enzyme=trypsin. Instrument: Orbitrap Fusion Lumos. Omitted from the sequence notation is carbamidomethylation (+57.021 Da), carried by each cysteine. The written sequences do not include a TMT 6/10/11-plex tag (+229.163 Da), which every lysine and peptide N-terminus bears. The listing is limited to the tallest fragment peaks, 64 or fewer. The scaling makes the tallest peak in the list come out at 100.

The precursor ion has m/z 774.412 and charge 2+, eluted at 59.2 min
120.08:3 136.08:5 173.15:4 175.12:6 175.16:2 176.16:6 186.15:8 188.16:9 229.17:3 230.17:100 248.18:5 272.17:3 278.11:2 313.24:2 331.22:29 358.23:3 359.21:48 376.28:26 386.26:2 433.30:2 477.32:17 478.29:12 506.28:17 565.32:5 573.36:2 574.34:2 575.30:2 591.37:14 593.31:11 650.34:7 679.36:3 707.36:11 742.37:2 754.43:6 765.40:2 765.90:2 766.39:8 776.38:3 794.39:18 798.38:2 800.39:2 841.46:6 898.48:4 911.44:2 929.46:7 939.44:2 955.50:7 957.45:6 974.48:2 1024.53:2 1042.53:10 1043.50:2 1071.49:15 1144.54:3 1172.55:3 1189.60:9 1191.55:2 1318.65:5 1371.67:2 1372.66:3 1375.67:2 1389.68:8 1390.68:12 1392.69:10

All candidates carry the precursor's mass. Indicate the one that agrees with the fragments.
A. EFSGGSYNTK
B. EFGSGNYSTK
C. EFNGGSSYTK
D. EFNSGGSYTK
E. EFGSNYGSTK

A: EFSGGSYNTK. Counting the matched b and y ions gives 18 for A, 12 for B, 8 for C, 10 for D and 10 for E.

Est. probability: 99%
Matched peaks:
230.17 → tag ion
359.21 → b1
331.22 → a1
376.28 → y1
794.39 → b6
506.28 → b2
477.32 → y2
1071.49 → b8
591.37 → y3
478.29 → a2
707.36 → b5
593.31 → b3
1042.53 → y8
1189.60 → y9
766.39 → a6
929.46 → a7
955.50 → y7
650.34 → b4
754.43 → y4
957.45 → b7
841.46 → y5
136.08 → immonium Y
565.32 → a3
898.48 → y6
776.38 → b6-18
679.36 → a5
1172.55 → b9
120.08 → immonium F
1144.54 → a9
1024.53 → y8-18
765.90 → prec-17^2
939.44 → b7-18
1043.50 → a8
573.36 → y3-18
574.34 → y3-17
575.30 → b3-18
765.40 → prec-18^2
278.11 → internal YN